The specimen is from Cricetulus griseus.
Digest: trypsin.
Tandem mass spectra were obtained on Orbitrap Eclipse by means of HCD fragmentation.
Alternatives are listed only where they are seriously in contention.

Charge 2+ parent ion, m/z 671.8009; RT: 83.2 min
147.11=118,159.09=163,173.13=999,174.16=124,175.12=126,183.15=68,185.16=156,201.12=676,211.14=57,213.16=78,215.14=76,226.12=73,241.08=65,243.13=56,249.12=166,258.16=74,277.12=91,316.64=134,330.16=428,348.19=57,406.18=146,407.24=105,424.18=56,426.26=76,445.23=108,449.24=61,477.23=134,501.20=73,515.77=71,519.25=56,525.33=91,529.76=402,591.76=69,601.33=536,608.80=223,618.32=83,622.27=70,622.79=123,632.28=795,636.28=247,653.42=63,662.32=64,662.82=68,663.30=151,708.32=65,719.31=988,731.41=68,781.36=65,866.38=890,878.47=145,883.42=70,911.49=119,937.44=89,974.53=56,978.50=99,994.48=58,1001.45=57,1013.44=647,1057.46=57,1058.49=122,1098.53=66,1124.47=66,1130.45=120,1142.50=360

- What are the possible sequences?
    SLEFFSPEAC(+57.02)R (99%)

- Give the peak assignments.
  a2 = 173.13; y6 = 719.31; y7 = 866.38; y5 = 632.28; b2 = 201.12; y8 = 1013.44; b3 = 330.16; y9 = 1142.50; internal-EF-CO = 249.12; precursor-NH3^2+ = 663.30; y3 = 406.18; y5^2+ = 316.64; b4 = 477.23; y1 = 175.12; internal-EF = 277.12; internal-LE-CO = 215.14; y9-H2O = 1124.47; a4 = 449.24; internal-LE = 243.13; internal-EFF = 424.18